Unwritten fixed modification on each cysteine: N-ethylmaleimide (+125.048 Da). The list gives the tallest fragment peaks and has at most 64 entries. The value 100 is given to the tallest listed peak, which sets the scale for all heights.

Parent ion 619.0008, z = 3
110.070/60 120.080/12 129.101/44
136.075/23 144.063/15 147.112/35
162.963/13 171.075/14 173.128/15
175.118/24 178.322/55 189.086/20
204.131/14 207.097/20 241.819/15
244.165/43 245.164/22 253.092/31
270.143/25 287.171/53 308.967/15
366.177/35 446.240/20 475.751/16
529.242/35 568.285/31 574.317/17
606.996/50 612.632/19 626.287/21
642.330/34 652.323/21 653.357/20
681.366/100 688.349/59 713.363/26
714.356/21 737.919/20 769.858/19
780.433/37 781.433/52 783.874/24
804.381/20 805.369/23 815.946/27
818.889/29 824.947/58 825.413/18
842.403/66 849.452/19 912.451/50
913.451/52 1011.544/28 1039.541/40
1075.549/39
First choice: ERPAGGIVSTAKPPLSSTS
Estimated probability: 90%
Modifications: none | Matched intensity: 33% | Cleavage: one end was not made by the enzyme | Order taken from the database: E1-G6, S9-A11, P13-L15, T18-S19
Ions assigned: y2-H2O = 189.086 | y2 = 207.097 | b3-NH3 = 366.177 | b10-H2O²⁺ = 475.751 | b6 = 568.285 | b7 = 681.366 | y7 = 688.349 | b15²⁺ = 737.919 | b8 = 780.433 | b16²⁺ = 781.433 | b17-H2O²⁺ = 815.946 | b17²⁺ = 824.947 | b9-H2O = 849.452 | b11 = 1039.541 | y11 = 1075.549

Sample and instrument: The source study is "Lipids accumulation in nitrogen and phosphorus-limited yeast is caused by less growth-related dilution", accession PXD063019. The study covers Yarrowia lipolytica and Rhodotorula toruloides. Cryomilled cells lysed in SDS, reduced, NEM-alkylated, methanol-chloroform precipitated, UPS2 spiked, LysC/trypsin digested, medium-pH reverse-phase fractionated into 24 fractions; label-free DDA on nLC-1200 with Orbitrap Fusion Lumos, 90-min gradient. Sample details: strain: IFO0880; material: cells; method: label-free data-dependent acquisition, Orbitrap Fusion Lumos. Protease: trypsin. Peptides were fragmented with HCD.